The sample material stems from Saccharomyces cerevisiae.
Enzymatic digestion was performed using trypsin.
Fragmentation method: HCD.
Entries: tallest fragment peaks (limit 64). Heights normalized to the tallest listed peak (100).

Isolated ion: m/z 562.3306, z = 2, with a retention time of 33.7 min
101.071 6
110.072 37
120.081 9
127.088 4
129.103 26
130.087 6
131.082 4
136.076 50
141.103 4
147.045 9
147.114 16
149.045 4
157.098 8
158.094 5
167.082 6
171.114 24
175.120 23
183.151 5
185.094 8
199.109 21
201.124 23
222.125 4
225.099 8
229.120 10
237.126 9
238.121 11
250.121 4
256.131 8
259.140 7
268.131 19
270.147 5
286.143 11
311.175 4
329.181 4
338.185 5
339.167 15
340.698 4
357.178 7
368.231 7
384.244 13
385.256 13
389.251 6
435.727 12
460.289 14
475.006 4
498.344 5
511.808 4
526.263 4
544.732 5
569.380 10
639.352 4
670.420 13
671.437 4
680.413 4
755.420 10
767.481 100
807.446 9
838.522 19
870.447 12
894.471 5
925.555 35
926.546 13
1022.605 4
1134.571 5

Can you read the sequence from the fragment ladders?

A precursor at m/z 562.3306 with charge 2+ means a neutral mass of 1122.647 Da.

y ladder from the C-terminus, baseline water + proton = 19.018:
y1 175.120: +156.102 = R
y3 385.256: +210.136 = possibly L/I + P (order not shown)
y4 498.344: +113.088 = L/I
y5 569.380: +71.036 = A
y6 670.420: +101.040 = T
y7 767.481: +97.061 = P
y8 838.522: +71.041 = A
y9 925.555: +87.033 = S
y10 1022.605: +97.050 = P
The whole peptide (MH+) lies 101.05 above the last y ion, matching T

From a start of one proton (1.007), the b ions read from the N-terminal end:
b2 199.109: +198.102 = possibly P + T (order not shown)
b3 286.143: +87.034 = S
b4 357.178: +71.035 = A

That gives TPSAPTAL[210.136 Da]R; these steps do not settle the rest. Mass does not tell L from I, so L stands for either.

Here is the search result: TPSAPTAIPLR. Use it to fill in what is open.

PL weighs 210.137, for the gap of 210.136.
The whole peptide comes to 1122.640 Da, against 1122.647 measured.

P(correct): 0.99
Assigned peaks: 175.120 = y1, 385.256 = y3, 498.344 = y4, 569.380 = y5, 670.420 = y6, 767.481 = y7, 384.244 = y7²⁺, 838.522 = y8, 925.555 = y9, 1022.605 = y10, 511.808 = y10²⁺, 199.109 = b2, 286.143 = b3, 357.178 = b4, 158.094 = y1-NH3, 368.231 = y3-NH3, 268.131 = b3-H2O, 339.167 = b4-H2O, 171.114 = a2, 329.181 = a4, 157.098 = int PS-CO, 167.082 = int PS-H2O, 185.094 = int PS, 238.121 = int PSA-H2O, 256.131 = int PSA, 270.147 = int APT